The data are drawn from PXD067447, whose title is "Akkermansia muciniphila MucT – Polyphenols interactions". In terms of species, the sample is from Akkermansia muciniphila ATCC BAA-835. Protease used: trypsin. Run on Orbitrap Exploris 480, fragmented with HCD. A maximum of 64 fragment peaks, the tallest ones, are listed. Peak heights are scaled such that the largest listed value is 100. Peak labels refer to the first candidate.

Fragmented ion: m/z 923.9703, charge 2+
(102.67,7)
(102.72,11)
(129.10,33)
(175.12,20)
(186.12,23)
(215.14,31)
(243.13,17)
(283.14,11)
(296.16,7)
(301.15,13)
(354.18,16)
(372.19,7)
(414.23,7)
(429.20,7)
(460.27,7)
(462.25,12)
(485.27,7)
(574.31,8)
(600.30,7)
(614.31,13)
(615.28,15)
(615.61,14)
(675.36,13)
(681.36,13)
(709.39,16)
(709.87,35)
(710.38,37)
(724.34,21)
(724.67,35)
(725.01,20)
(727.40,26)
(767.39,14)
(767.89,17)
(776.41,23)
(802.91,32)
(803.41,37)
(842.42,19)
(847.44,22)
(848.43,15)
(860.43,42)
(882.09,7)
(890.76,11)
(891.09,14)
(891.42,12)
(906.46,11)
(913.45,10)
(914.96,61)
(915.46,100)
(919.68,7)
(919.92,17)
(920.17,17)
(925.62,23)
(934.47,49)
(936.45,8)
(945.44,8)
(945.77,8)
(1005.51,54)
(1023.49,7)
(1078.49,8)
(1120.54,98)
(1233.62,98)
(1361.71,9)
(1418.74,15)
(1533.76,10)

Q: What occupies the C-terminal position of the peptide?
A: Arginine, i.e. R.

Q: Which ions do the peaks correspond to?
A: {"175.12": "y1", "186.12": "int(GK)", "215.14": "a2", "243.13": "b2", "296.16": "b3-H2O", "301.15": "int(DGK)", "372.19": "int(ADGK)", "414.23": "int(DGKL)", "429.20": "b4", "460.27": "y3", "574.31": "y4", "614.31": "b6", "675.36": "y5", "681.36": "y12++", "709.39": "b7-H2O", "709.87": "y13++", "710.38": "b7-NH3", "727.40": "b7", "767.39": "y14++", "767.89": "y14++ isotope", "776.41": "y6", "802.91": "y15++", "803.41": "y15++ isotope", "842.42": "b8", "847.44": "y7", "913.45": "b9", "914.96": "prec-H2O++", "915.46": "prec-H2O++ isotope", "934.47": "y8", "1005.51": "y9", "1120.54": "y10", "1233.62": "y11", "1361.71": "y12", "1418.74": "y13", "1533.76": "y14"}

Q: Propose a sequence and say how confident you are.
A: EIADGKLDASATTNWVR
Est. probability: 99%

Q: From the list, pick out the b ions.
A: b2, b4, b6, b7, b8 and b9.

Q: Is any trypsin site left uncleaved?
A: Missed sites: 1, after K6.

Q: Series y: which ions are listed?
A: y1, y3, y4, y5, y6, y7, y8, y9, y10, y11, y12, y13, y14 and y15.

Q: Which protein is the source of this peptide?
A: Superoxide dismutase (Amuc_1592, B2ULM5), residues 62 to 78.